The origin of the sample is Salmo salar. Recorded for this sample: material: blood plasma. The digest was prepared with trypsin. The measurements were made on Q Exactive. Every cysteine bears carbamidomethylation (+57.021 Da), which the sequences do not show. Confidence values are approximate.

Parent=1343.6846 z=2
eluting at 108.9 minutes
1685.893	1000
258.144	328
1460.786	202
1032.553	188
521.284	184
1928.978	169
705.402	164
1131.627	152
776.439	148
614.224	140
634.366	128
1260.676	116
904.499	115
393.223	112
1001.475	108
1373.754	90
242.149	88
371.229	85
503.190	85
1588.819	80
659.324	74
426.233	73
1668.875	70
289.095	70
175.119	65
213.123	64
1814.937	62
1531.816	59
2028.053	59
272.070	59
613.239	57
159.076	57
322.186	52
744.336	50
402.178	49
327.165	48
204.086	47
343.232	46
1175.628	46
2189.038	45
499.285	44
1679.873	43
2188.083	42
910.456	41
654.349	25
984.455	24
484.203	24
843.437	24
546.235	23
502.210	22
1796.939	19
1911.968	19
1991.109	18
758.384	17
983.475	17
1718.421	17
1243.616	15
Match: SAVIQCVNEPGASLEVQQAAIQAFR [99%]
Formula: C115H188N34O38S
Mass error: +0.1 ppm
Intensity explained: 83%
Backbone bonds with an ion: 22 of 24
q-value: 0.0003
Neutral mass: 2685.355 Da
Residues the ladder does not order: S1-A2, P10-G11
Assigned peaks: 1685.89 is y16, 258.14 is b3, 1460.79 is y13, 1032.55 is y9, 521.28 is y4, 1928.98 is y18, 705.40 is y6, 1131.63 is y10, 776.44 is y7, 634.37 is y5, 1260.68 is y11, 904.50 is y8, 393.22 is y3, 1001.48 is b9, 1373.75 is y12, 242.15 is internal-IQ, 371.23 is b4, 503.19 is internal-CVNE, 659.32 is b6, 426.23 is internal-PGASL, 1668.88 is y16-17, 289.10 is internal-QC, 175.12 is y1, 1814.94 is y17, 1531.82 is y14, 2028.05 is y19, 159.08 is b2, 322.19 is y2, 402.18 is internal-IQC, 343.23 is a4, 499.29 is b5, 2188.08 is y20, 984.46 is b9-17, 502.21 is internal-QCVN, 1796.94 is y17-18, 1911.97 is y18-17, 758.38 is b7